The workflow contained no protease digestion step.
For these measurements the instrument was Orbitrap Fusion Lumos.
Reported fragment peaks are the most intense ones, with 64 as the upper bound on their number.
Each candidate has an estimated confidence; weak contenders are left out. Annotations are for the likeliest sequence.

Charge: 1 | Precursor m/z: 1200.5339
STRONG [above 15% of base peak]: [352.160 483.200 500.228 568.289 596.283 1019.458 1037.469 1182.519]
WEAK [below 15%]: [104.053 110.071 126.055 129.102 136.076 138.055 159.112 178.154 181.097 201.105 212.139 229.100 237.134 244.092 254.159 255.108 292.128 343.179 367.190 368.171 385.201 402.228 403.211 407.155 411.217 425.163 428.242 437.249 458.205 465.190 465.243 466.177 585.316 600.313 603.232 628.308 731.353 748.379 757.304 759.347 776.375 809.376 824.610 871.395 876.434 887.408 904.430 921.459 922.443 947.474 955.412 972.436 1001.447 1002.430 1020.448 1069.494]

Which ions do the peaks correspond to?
[(1019.458, "b8"), (483.200, "b4-NH3"), (500.228, "b4"), (596.283, "b5-NH3"), (1182.519, "precursor-H2O"), (904.430, "b7"), (972.436, "y7"), (876.434, "a7"), (776.375, "b6"), (385.201, "b3"), (136.076, "imm. Y"), (759.347, "b6-NH3"), (1002.430, "b8-NH3"), (407.155, "y3-H2O"), (955.412, "y7-NH3"), (887.408, "b7-NH3"), (1069.494, "y8"), (1001.447, "b8-H2O"), (292.128, "YQ internal"), (748.379, "a6"), (201.105, "a2"), (425.163, "y3"), (244.092, "QD internal"), (229.100, "b2"), (104.053, "imm. M"), (254.159, "PR internal")]

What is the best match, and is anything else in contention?
MPRDIYQDY
ID confidence: 99%

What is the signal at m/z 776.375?
The peak at m/z 776.375 is b6: the first 6 residues (MPRDIY), charge 1+.